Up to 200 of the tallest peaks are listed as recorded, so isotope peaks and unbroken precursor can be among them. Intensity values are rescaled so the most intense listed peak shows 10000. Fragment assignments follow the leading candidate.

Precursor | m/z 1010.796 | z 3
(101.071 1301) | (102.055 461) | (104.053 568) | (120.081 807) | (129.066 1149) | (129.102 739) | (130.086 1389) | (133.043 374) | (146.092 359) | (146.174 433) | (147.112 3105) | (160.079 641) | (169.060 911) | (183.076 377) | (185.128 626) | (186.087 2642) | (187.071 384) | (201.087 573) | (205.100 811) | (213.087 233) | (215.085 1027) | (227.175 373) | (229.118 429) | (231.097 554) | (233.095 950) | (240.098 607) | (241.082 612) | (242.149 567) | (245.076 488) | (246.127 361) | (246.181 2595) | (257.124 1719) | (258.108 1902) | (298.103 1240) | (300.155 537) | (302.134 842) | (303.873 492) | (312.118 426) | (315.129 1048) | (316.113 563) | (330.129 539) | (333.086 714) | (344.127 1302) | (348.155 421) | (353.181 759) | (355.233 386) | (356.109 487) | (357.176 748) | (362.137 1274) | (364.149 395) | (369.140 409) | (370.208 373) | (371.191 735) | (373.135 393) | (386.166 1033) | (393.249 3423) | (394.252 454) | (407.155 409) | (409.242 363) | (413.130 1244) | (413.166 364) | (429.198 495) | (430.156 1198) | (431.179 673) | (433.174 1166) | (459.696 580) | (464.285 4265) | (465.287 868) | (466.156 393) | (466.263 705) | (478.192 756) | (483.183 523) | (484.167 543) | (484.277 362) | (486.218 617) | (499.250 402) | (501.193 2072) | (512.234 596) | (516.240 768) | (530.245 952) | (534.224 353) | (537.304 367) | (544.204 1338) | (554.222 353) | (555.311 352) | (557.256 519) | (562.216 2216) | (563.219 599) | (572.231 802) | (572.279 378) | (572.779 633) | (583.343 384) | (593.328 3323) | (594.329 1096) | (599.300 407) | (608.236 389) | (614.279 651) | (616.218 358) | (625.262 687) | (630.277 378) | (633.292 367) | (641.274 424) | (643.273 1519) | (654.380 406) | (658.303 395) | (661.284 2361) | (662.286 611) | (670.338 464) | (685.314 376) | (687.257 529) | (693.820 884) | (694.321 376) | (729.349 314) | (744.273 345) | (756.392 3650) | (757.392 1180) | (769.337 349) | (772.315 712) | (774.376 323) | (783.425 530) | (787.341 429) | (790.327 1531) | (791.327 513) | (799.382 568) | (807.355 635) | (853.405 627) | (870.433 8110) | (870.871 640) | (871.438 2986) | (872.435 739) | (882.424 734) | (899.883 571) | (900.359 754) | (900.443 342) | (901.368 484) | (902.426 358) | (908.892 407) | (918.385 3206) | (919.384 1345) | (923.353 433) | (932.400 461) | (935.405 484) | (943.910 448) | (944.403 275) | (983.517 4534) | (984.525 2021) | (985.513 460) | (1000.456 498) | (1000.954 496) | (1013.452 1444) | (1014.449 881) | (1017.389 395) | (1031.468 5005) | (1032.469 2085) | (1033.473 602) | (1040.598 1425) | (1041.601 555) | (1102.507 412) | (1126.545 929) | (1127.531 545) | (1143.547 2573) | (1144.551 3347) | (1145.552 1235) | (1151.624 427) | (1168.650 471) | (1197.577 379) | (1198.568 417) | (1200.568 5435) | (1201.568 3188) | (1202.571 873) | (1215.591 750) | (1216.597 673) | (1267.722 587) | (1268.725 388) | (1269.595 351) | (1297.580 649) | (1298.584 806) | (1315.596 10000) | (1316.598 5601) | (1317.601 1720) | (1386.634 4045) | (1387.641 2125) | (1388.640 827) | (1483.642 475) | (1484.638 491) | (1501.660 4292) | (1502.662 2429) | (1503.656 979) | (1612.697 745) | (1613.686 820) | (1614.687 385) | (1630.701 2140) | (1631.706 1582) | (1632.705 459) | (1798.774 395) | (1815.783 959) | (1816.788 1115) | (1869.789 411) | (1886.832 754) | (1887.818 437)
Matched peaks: [(147.112, "y1 +K"), (246.181, "y2 +V"), (393.249, "y3 +F"), (464.285, "y4 +A"), (593.328, "y5 +E"), (756.392, "y6 +Y"), (870.433, "y7 +N"), (983.517, "y8 +I"), (1143.547, "y9 +C[+57.0215]"), (572.279, "y9^2+"), (1200.568, "y10 +G"), (1315.596, "y11 +N[+0.9840]"), (658.303, "y11^2+"), (1386.634, "y12 +A"), (693.820, "y12^2+"), (1501.660, "y13 +D"), (1630.701, "y14 +E"), (1815.783, "y16 +GQ"), (1886.832, "y17 +A"), (943.910, "y17^2+"), (1000.456, "y18^2+ +L"), (233.095, "b2 +MT"), (362.137, "b3 +E"), (433.174, "b4 +A"), (562.216, "b5 +E"), (661.284, "b6 +V"), (790.327, "b7 +E"), (918.385, "b8 +Q"), (1031.468, "b9 +L"), (1144.551, "b10 +L"), (1215.591, "b11 +A"), (129.102, "y1-H2O"), (130.086, "y1-NH3"), (853.405, "y7-NH3"), (1297.580, "y11-H2O"), (1483.642, "y13-H2O"), (1484.638, "y13-NH3"), (1612.697, "y14-H2O"), (1613.686, "y14-NH3"), (870.871, "y15-H2O^2+"), (899.883, "y16-NH3^2+"), (935.405, "y17-NH3^2+"), (215.085, "b2-H2O"), (344.127, "b3-H2O"), (544.204, "b5-H2O"), (643.273, "b6-H2O"), (772.315, "b7-H2O"), (1013.452, "b9-H2O"), (1126.545, "b10-H2O"), (1127.531, "b10-NH3"), (1197.577, "b11-H2O"), (1198.568, "b11-NH3"), (205.100, "a2"), (534.224, "a5"), (633.292, "a6"), (129.066, "AG internal"), (183.076, "EA-H2O internal"), (185.128, "LA internal"), (186.087, "GQ internal"), (187.071, "DA internal"), (201.087, "EA internal"), (213.087, "TE-H2O internal"), (227.175, "LL internal"), (229.118, "EV internal"), (231.097, "TE internal"), (240.098, "EQ-H2O internal"), (242.149, "QL internal"), (245.076, "ED internal"), (257.124, "AGQ internal"), (258.108, "EQ internal"), (298.103, "EDA-H2O internal"), (300.155, "AEV internal"), (302.134, "TEA internal"), (312.118, "EAE-H2O internal"), (315.129, "GQE internal"), (316.113, "EDA internal"), (330.129, "EAE internal"), (333.086, "N[+0.9840]GC[+57.0215] internal"), (348.155, "EAF internal"), (353.181, "EQL-H2O internal"), (355.233, "QLL internal"), (357.176, "VEQ internal"), (364.149, "YEA internal"), (370.208, "LAGQ internal"), (371.191, "EQL internal"), (373.135, "QED internal"), (386.166, "AGQE internal"), (407.155, "NYE internal"), (429.198, "EAEV internal"), (430.156, "GQED internal"), (431.179, "TEAE internal"), (478.192, "NYEA internal"), (484.277, "EQLL internal"), (486.218, "EVEQ internal"), (101.071, "imm(Q)"), (102.055, "imm(E)"), (104.053, "imm(M)"), (120.081, "imm(F)"), (133.043, "imm(C(cam))"), (394.252, "y3 M+1"), (465.287, "y4 M+1"), (563.219, "b5 M+1"), (594.329, "y5 M+1"), (662.286, "b6 M+1"), (694.321, "y12^2+ M+1"), (757.392, "y6 M+1"), (791.327, "b7 M+1"), (871.438, "y7 M+1"), (872.435, "y7 M+2"), (919.384, "b8 M+1"), (984.525, "y8 M+1"), (1000.954, "y18^2+ M+1"), (1014.449, "b9-H2O M+1"), (1032.469, "b9 M+1"), (1033.473, "b9 M+2"), (1145.552, "b10 M+1"), (1201.568, "y10 M+1"), (1202.571, "y10 M+2"), (1216.597, "b11 M+1"), (1298.584, "y11-H2O M+1"), (1316.598, "y11 M+1"), (1317.601, "y11 M+2"), (1387.641, "y12 M+1"), (1388.640, "y12 M+2"), (1502.662, "y13 M+1"), (1503.656, "y13 M+2"), (1614.687, "y14-NH3 M+1"), (1631.706, "y14 M+1"), (1632.705, "y14 M+2"), (1816.788, "y16 M+1")]
Likeliest peptide: MTEAEVEQLLAGQEDAN[+0.9840]GC[+57.0215]INYEAFVK
Reliability: 99%
Chemical formula: C129H200N32O48S2
Calculated mass: 3029.3634 Da
Bonds covered: 24 of 26
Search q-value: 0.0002
From protein: Myosin light chain 4 (MYL4, P12829)
Location: 166-192
Taxon: Homo sapiens
Measured neutral mass: 3029.366 Da
Order not shown by the fragments: M1-T2, G12-Q13

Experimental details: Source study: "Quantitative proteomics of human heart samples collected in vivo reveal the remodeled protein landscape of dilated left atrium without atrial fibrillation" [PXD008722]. Sampled organism(s): Homo sapiens. Recorded for this sample: material: right atrium biopsy; clinical group: mitral valve regurgitation; fraction: 8. Protease: trypsin. The instrument in this experiment was Q Exactive; ions were fragmented by HCD.